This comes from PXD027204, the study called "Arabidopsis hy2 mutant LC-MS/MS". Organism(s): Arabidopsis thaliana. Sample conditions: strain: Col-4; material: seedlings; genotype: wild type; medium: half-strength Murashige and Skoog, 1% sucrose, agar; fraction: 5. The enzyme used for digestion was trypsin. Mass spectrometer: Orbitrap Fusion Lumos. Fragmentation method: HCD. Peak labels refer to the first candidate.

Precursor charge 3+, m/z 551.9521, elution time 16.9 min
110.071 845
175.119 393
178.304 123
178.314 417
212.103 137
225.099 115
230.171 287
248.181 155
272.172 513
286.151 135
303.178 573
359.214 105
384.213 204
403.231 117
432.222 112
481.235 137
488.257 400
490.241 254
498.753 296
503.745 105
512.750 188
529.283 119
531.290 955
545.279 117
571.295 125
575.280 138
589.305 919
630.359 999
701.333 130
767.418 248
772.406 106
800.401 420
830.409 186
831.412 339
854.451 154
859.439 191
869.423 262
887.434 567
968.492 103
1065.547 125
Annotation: 175.12 -> y1, 303.18 -> y2, 432.22 -> y3, 531.29 -> y4, 630.36 -> y5, 767.42 -> y6, 384.21 -> y6++, 854.45 -> y7, 968.49 -> y8, 1065.55 -> y9, 359.21 -> b1, 488.26 -> b2, 589.31 -> b3, 800.40 -> b5, 887.43 -> b6, 512.75 -> b7++, 286.15 -> y2-NH3, 571.30 -> b3-H2O, 869.42 -> b6-H2O, 503.75 -> b7-H2O++, 772.41 -> a5, 859.44 -> a6, 212.10 -> int PN, 225.10 -> int SH, 110.07 -> immonium H, 230.17 -> cleaved tag
Rank 1: (tmt)-EETPNSHVVEQR - confident, 99%
Modifications: a TMT 6/10/11-plex tag on the N-terminus
Chemical formula: C66[13C]4H113N20[15N]O25
Calculated mass: 1652.8321 Da
Mass error: +1.4 ppm
Share of listed intensity explained: 74%
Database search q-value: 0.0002
Stretches of unproven order: none